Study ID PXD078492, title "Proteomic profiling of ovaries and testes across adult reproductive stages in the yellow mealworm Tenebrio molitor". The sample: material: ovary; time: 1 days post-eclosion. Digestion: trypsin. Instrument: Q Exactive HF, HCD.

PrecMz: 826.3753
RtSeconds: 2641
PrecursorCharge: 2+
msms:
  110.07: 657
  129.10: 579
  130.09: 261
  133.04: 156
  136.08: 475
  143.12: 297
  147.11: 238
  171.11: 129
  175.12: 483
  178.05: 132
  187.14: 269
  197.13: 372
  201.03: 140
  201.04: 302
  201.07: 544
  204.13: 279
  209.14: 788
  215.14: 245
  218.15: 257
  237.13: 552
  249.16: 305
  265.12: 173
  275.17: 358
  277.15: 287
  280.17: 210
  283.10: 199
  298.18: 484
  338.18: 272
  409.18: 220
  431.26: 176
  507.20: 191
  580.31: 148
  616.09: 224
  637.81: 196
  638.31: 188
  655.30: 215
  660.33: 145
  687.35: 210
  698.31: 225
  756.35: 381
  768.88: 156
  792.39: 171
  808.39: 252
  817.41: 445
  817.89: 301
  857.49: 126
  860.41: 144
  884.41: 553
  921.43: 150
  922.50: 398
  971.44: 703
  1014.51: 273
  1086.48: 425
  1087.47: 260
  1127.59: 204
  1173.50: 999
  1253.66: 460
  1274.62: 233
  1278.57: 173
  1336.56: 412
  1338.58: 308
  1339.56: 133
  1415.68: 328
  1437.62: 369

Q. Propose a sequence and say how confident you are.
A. ITTYSDSGATSTEYR, probability 0.99

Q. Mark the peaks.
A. 136.08 -> Y immonium | 175.12 -> y1+ | 187.14 -> a2+ | 197.13 -> b2-H2O+ | 215.14 -> b2+ | 298.18 -> b3-H2O+ | 338.18 -> y2+ | 655.30 -> y5+ | 756.35 -> y6+ | 884.41 -> y8+ | 971.44 -> y9+ | 1086.48 -> y10+ | 1173.50 -> y11+ | 1336.56 -> y12+ | 1437.62 -> y13+

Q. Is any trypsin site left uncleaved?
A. None present.

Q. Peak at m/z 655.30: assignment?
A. The ion at m/z 655.30 is y5+, corresponding to the last 5 residues (STEYR), charge 1+.

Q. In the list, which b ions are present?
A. b2.